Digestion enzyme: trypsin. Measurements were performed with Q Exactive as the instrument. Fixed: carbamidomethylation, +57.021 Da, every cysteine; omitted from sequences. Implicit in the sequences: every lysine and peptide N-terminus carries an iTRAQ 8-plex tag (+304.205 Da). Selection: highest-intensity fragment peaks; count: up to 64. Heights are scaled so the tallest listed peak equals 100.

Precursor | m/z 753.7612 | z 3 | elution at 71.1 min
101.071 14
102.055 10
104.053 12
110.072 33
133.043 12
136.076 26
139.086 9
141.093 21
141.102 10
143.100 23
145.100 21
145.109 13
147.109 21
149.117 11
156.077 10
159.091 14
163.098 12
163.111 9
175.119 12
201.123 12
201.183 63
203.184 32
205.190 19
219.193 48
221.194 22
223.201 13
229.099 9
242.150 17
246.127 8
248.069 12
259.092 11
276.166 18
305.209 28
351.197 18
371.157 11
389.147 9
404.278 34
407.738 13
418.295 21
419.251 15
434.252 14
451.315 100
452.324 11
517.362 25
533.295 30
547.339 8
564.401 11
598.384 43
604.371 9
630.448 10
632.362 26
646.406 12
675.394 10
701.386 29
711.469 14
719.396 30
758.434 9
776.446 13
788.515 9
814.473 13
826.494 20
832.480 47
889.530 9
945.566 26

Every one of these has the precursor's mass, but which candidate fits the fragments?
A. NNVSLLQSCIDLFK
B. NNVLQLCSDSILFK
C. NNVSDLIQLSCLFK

Candidate A, NNVSLLQSCIDLFK. Matches (b and y ions) = 10 for A, 6 for B and 7 for C.

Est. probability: 0.99
Peak assignments: 101.07 is Imm-Q | 133.04 is Imm-C(cam) | 305.21 is whole tag | 389.15 is int CID | 419.25 is b1 | 451.32 is y1 | 533.30 is b2 | 598.38 is y2 | 604.37 is a3 | 632.36 is b3 | 701.39 is b4-H2O | 711.47 is y3 | 719.40 is b4 | 814.47 is b5-H2O | 826.49 is y4 | 832.48 is b5 | 945.57 is b6